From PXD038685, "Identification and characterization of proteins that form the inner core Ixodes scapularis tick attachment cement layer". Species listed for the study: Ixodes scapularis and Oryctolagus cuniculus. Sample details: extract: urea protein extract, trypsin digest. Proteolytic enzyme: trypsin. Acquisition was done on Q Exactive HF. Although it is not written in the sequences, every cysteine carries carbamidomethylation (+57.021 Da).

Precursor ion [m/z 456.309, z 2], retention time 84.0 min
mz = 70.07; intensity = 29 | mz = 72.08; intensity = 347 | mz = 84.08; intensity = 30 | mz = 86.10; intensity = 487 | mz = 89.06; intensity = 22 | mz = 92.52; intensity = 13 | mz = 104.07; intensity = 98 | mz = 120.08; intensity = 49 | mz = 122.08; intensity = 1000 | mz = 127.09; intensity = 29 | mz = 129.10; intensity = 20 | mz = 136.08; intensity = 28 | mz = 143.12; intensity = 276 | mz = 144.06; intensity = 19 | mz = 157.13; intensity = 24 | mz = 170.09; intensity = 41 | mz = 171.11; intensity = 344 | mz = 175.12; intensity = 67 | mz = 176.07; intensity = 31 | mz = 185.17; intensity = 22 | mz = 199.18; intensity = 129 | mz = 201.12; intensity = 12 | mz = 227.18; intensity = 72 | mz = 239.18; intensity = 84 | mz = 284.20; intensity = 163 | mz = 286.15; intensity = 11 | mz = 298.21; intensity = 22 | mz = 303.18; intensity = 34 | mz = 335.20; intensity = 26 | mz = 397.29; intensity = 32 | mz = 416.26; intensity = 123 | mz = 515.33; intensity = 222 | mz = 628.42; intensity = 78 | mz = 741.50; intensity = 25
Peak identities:
m/z 72.08: imm(V)
m/z 86.10: imm(L/I)
m/z 143.12: a2
m/z 171.11: b2
m/z 175.12: y1
m/z 199.18: int. LL-CO
m/z 227.18: int. LL
m/z 284.20: b3
m/z 286.15: y2-NH3
m/z 298.21: int. ALL
m/z 303.18: y2
m/z 397.29: b4
m/z 416.26: y3
m/z 515.33: y4
m/z 628.42: y5
m/z 741.50: y6
Top hit: VALLVIQR
Reliability: fairly high
Competing matches: none
Mods: none
Neutral mass: 910.603 Da